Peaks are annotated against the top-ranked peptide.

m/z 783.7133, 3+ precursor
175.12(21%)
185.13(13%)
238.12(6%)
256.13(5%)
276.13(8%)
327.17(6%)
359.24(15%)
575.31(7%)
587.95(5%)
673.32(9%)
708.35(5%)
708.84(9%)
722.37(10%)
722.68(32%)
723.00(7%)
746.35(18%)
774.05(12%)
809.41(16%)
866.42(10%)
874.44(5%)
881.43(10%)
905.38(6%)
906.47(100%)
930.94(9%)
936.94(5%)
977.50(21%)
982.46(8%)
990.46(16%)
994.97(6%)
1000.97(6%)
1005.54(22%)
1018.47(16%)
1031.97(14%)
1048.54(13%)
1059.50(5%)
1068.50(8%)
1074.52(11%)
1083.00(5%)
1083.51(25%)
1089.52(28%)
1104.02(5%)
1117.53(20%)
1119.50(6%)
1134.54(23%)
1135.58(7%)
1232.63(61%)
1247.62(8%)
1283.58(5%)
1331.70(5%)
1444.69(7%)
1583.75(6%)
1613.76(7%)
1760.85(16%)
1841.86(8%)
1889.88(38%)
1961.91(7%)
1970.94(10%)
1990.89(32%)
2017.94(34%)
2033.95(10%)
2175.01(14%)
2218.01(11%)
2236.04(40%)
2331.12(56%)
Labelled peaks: none made
Plausible peptides: unassigned

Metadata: Species: Sordaria macrospora. Sample details: strain: R19027 (wild type); genotype: wild type; genome: PRJNA391581; material: mycelium; time: 7 days; medium: BMM liquid medium; method: trypsin digestion, pH 8. Proteins were cut into peptides with trypsin.